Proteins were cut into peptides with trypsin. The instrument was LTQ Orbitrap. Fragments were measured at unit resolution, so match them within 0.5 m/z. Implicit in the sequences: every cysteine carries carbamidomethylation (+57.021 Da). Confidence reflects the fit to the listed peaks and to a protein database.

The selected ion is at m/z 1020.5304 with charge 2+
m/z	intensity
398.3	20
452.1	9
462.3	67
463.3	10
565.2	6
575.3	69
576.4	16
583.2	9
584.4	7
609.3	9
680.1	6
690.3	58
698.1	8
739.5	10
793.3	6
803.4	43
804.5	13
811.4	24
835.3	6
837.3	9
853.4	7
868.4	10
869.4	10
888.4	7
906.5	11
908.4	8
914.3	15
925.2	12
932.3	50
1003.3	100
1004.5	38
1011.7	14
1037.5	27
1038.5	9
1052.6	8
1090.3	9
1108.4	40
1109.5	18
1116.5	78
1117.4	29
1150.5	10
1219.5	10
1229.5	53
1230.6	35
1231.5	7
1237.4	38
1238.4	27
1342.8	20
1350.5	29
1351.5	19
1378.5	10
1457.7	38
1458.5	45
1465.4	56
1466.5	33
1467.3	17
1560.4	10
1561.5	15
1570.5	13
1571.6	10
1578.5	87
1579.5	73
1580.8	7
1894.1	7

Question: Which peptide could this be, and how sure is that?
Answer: AEGPDIDIILAEIDLPM(ox)AK [98%]

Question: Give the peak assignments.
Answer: 462.3 is y4, 575.3 is y5, 690.3 is y6, 803.4 is y7, 932.3 is y8, 1003.3 is y9, 1116.5 is y10, 1229.5 is y11, 1342.8 is y12, 1457.7 is y13, 1570.5 is y14, 583.2 is b6, 698.1 is b7, 811.4 is b8, 1037.5 is b10, 1108.4 is b11, 1237.4 is b12, 1350.5 is b13, 1465.4 is b14, 1578.5 is b15, 914.3 is y8-H2O, 452.1 is b5-H2O, 565.2 is b6-H2O, 680.1 is b7-H2O, 793.3 is b8-H2O, 906.5 is b9-H2O, 1090.3 is b11-H2O, 1219.5 is b12-H2O, 1011.7 is precursor-H2O^2+, 463.3 is y4 isotope, 576.4 is y5 isotope, 804.5 is y7 isotope, 1004.5 is y9 isotope, 1038.5 is b10 isotope, 1109.5 is b11 isotope, 1117.4 is y10 isotope, 1230.6 is y11 isotope, 1238.4 is b12 isotope, 1351.5 is b13 isotope, 1466.5 is b14 isotope, 1571.6 is y14 isotope, 1579.5 is b15 isotope

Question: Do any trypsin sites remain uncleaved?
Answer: It has none.

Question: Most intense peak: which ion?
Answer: The annotation at m/z 1003.3 is y9, which stands for the last 9 residues (AEIDLPMAK), charge 1+.

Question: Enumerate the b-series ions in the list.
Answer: b6, b7, b8, b10, b11, b12, b13, b14 and b15.

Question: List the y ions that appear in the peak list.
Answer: y4, y5, y6, y7, y8, y9, y10, y11, y12, y13 and y14.